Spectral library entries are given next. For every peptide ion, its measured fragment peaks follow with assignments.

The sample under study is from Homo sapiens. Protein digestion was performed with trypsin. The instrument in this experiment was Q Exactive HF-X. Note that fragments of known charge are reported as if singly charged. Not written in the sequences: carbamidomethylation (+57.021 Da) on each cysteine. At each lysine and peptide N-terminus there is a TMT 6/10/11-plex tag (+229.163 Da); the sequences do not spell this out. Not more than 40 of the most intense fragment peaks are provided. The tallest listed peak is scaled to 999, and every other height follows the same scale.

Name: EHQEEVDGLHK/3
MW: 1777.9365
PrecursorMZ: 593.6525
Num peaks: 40
101.071 105 Q immonium
102.055 63 E immonium
110.071 582 H immonium
136.076 58
156.077 47
175.119 162
210.025 248
213.924 51
230.170 413 whole tag
248.180 78
331.218 52 a1
357.209 62
359.212 138 b1
376.276 582 y1
430.189 47
468.276 54 a2
477.242 45
496.271 312 b2
513.300 110
513.334 999 y2
596.335 74 a3
624.330 390 b3
626.418 56 y3
683.440 217 y4
722.314 60
725.378 106 a4
753.372 480 b4
767.346 115
798.466 155 y5
854.421 134 a5
860.374 97
866.391 47
882.415 540 b5
897.534 50 y6
981.483 58 b6
1079.642 62
1096.510 159 b7
1153.532 151 b8
1623.725 84
1778.940 67 p
Confidence in the match: 0.99

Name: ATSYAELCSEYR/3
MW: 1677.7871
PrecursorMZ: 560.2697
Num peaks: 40
102.055 135 E immonium
110.071 207
133.043 97 C(cam) immonium
136.076 294 Y immonium
175.119 163 y1
230.170 424 whole tag
321.156 69 y2-17
338.182 213 y2
358.228 243
376.276 184
401.271 127
402.255 62 b2
429.266 622
463.308 97
471.277 67 b3-18
489.288 302 b3
532.312 127
546.325 53
554.257 193 y4
587.428 84
624.356 111 a4
652.351 333 b4
714.287 283 y5
723.389 248 b5
750.458 87
787.544 69
815.539 242
824.436 62 a6
827.372 125 y6
852.432 234 b6
900.628 70
1015.656 69
1076.723 53
1102.693 92
1310.643 63
1419.707 64
1520.948 467
1678.073 999
1678.174 210
2080.156 52
Confidence in the match: 0.99

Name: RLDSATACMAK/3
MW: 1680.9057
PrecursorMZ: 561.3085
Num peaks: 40
101.071 99
104.053 107 M immonium
110.071 318
133.043 226 C(cam) immonium
175.119 216
210.026 210
215.139 136
230.170 787 whole tag
376.276 835 y1
447.313 999 y2
510.267 138
542.399 201
578.316 118
578.354 496 y3
614.383 904 b3
623.353 89
684.388 97 b4-17
687.379 110
701.416 168 b4
738.385 359 y4
744.457 214 a5
752.398 111
766.406 143
772.452 194 b5
809.423 139 y5
845.505 331 a6
855.489 248 b6-18
873.499 370 b6
916.542 246 a7
944.537 307 b7
1013.559 313
1076.573 452 a8
1104.569 359 b8
1122.603 270
1122.680 142
1525.899 279
1526.794 308
1630.964 228
1682.918 327
1683.024 212
Confidence in the match: 0.99

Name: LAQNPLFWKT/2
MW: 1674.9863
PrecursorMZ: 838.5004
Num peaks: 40
101.071 45 Q immonium
110.071 254
120.081 125 F immonium
136.076 125
159.092 88 W immonium
173.150 51
175.119 102
183.149 39
185.092 52
186.153 45
188.160 57
230.170 999 whole tag
248.181 89
272.172 105
315.259 152 a1
334.142 71
343.254 243 b1
376.275 188
386.297 48 a2
414.291 185 b2
465.787 44
477.324 122 y2
542.349 195 b3
545.820 69
602.362 105
628.397 54 a4
656.394 282 b4
663.404 159 y3
666.372 43
779.473 75
810.469 73 y4
867.534 46
1013.599 93 b7
1020.609 182 y6
1117.625 228 y7-17
1230.709 175
1518.866 68
1521.872 68
1615.000 45
1677.000 461
Confidence in the match: 0.99

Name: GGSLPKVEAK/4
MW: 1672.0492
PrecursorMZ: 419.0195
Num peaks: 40
102.055 52 E immonium
108.044 82
110.071 108
120.081 64
155.081 47
175.119 92
187.144 99
201.123 53 int. SL
213.128 71
215.634 75
230.170 999 whole tag
255.145 81
287.191 87 b1
313.243 55
330.269 55
344.213 128 b2
376.275 373 y1
386.260 446
403.250 425 a3
413.234 142 b3-18
421.308 51
431.245 793 b3
435.807 58
447.312 435 y2
455.318 174 int. PK
544.329 248 b4
558.345 69 y3-18
559.302 79
559.432 55
576.355 237 y3
658.409 65
659.467 60
675.423 57 y4
842.611 61
970.644 308 a6
998.639 515 b6
1031.665 328
1097.729 275
1129.733 114 y6
1254.854 175
Confidence in the match: 0.99

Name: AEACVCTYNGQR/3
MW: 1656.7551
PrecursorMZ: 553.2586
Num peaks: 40
110.071 121
116.016 184
133.043 588 C(cam) immonium
136.076 179 Y immonium
158.092 85 y1-17
171.076 55
175.119 297 y1
214.090 130
230.170 452 whole tag
237.123 79
301.207 94 b1
326.146 55
360.198 144 y3
376.276 301
402.254 56 a2
416.234 56
430.250 504 b2
447.312 206
457.215 106 y4-17
473.292 127 a3
474.242 245 y4
501.287 732 b3
515.302 68
518.314 302
570.308 587
633.322 356 a4
637.305 336 y5
661.317 999 b4
732.391 76 a5
738.352 427 y6
760.387 157 b5
789.363 235
898.384 143 y7
899.384 236
949.545 134
1042.569 137
1088.676 64
1105.662 962
1639.951 128
1659.048 77
Confidence in the match: 0.99